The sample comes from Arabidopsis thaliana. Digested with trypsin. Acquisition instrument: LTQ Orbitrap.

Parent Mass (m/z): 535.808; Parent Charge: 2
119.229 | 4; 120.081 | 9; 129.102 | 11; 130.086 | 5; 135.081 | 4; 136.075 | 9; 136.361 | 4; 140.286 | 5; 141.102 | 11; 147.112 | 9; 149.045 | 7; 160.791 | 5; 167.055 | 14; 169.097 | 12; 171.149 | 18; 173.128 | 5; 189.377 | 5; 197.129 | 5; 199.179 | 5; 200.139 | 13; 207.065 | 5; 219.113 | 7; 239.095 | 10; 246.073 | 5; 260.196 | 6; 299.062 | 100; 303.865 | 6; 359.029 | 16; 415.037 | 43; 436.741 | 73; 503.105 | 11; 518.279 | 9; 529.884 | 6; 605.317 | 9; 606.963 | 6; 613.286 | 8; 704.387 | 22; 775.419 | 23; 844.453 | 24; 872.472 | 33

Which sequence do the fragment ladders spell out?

Since the precursor at m/z 535.808 has charge 2+, its neutral mass is 1069.601 Da.

y series | from C-terminus | start H2O + H+ (19.018):
y1 147.112: +128.094 = K
y2 260.196: +113.084 = L/I
y4 518.279: +258.083 = possibly E + E
y5 605.317: +87.038 = S
y6 704.387: +99.070 = V
y7 775.419: +71.032 = A
y8 872.472: +97.053 = P
Last y ion to MH+: 198.14 = possibly V + V

The steps fix <198.14>PAVS<258.083>LK, where a mass stands for residues that they leave open. I and L are not distinguished.

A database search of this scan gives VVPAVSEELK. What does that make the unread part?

198.14 Da is VV, whose residues add up to 198.137.
258.083 Da is EE, whose residues add up to 258.085.
The peptide's calculated mass is 1069.602 Da.

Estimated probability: 98%
Labelled peaks:
mz,ion
129.10,y1-H2O
130.09,y1-NH3
147.11,y1
171.15,a2
260.20,y2
436.74,y8++
518.28,y4
605.32,y5
613.29,internal PAVSEE
704.39,y6
775.42,y7
872.47,y8